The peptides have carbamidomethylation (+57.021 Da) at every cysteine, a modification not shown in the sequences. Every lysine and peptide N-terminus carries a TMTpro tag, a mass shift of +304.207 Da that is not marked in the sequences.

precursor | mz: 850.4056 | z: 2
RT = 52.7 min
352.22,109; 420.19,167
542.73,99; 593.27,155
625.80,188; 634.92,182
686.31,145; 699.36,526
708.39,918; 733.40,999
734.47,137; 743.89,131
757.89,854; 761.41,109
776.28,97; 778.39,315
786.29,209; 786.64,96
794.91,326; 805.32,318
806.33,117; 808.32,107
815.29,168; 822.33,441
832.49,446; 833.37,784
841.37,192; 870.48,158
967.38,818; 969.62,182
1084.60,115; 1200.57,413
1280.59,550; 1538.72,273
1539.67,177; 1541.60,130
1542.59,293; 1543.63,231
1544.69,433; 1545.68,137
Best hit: DSCQGDSGGPIFR
Confidence in the match: 90%
Elemental formula: C64[13C]7H111N19[15N]2O25S | Theoretical neutral mass: 1698.7956 Da | Mass error: +0.6 ppm | Matched intensity: 26% | Cleavages seen: 2 of 12 | From protein: Secreted trypsin-like serine protease (KY5_4673c, A0A291QDB6) | Position in protein: 224-236 | Protein's organism: Streptomyces formicae | Residues the ladder does not order: S2-D6, S7-R13
Annotated peaks:
ion	m/z
b1	420.19
y7	733.40
y7 M+1	734.47
b4-NH3	778.39
precursor-H2O++	841.37
b6	967.38
y12	1280.59

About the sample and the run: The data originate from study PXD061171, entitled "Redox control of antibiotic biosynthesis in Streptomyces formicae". The sample originates from Streptomyces formicae. Sample details: material: whole-cell biomass; medium: SFM agar; time: 5 days growth. The proteins had been digested by trypsin. Acquired on Orbitrap Eclipse with CID. The fragment scans are low resolution (about ±0.5 m/z).